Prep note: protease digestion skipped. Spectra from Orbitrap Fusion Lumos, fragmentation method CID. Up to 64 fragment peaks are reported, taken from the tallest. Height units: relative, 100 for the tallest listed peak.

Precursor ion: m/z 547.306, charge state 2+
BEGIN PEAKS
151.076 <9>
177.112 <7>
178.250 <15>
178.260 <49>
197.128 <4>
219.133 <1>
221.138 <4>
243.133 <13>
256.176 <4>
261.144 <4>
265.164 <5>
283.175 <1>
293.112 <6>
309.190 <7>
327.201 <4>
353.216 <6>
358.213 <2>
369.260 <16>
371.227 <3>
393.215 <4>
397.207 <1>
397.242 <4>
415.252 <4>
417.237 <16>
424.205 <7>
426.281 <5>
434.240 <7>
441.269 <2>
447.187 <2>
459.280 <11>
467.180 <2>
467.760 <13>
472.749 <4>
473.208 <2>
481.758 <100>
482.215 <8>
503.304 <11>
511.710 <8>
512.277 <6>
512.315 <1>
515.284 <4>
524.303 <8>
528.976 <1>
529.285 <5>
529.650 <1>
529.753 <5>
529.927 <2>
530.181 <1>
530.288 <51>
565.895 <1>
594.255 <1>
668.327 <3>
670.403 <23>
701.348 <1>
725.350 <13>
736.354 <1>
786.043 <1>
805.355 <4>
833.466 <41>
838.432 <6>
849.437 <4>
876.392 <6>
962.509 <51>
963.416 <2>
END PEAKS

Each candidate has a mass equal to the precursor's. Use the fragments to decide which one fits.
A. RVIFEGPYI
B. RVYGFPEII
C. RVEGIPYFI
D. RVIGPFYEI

The answer is RVIGPFYEI, option D.

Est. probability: 0.99
Peaks accounted for:
m/z 243.13: y2-H2O
m/z 256.18: b2
m/z 261.14: y2
m/z 293.11: internal-YE
m/z 369.26: b3
m/z 417.24: b7(2+)
m/z 424.21: y3
m/z 426.28: b4
m/z 472.75: b8-H2O(2+)
m/z 481.76: b8(2+)
m/z 668.33: y5
m/z 670.40: b6
m/z 725.35: y6
m/z 833.47: b7
m/z 838.43: y7
m/z 962.51: b8